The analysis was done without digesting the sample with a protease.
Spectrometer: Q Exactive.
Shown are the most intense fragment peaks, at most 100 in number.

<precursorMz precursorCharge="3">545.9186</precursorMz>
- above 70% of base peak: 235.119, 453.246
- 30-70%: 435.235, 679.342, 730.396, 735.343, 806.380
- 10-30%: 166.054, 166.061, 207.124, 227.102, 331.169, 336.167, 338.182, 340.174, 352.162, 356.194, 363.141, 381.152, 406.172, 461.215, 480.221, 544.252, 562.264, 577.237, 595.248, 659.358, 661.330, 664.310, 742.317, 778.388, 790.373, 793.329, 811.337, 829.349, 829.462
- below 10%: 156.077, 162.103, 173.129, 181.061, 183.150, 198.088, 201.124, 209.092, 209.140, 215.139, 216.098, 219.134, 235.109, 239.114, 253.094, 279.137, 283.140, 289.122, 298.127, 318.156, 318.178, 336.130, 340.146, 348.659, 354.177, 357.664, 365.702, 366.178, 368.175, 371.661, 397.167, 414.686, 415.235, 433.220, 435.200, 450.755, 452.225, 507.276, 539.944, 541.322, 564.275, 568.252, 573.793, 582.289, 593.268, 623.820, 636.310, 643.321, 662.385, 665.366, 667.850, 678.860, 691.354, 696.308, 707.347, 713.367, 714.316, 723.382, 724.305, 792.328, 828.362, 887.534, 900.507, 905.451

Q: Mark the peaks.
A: 219.134 -> y(2) +TV | 356.194 -> y(3) +H | 453.246 -> y(4) +P | 582.289 -> y(5) +E | 679.342 -> y(6) +P | 340.174 -> y(6)(2+) | 381.152 -> b(3) +QDH | 480.221 -> b(4) +V | 595.248 -> b(5) +D | 298.127 -> b(5)(2+) | 742.317 -> b(6) +F | 371.661 -> b(6)(2+) | 829.349 -> b(7) +S | 201.124 -> y(2)-H2O | 338.182 -> y(3)-H2O | 435.235 -> y(4)-H2O | 564.275 -> y(5)-H2O | 661.330 -> y(6)-H2O | 331.169 -> y(6)-H2O(2+) | 790.373 -> y(7)-NH3 | 363.141 -> b(3)-H2O | 577.237 -> b(5)-H2O | 289.122 -> b(5)-H2O(2+) | 724.305 -> b(6)-H2O | 811.337 -> b(7)-H2O | 406.172 -> b(7)-H2O(2+) | 216.098 -> a(2) | 452.225 -> a(4) | 207.124 -> internal PH-CO | 209.092 -> internal PE-H2O | 227.102 -> internal PE | 235.109 -> internal FS | 235.119 -> internal PH | 239.114 -> internal HT | 253.094 -> internal DH | 318.156 -> internal PHT-H2O | 336.167 -> internal PHT | 352.162 -> internal DHV | 461.215 -> internal PEPH | 562.264 -> internal PEPHT

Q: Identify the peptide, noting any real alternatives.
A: {"QDHVDFSQPEPHTV": "near certain"}

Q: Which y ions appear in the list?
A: y2, y3, y4, y5 and y6.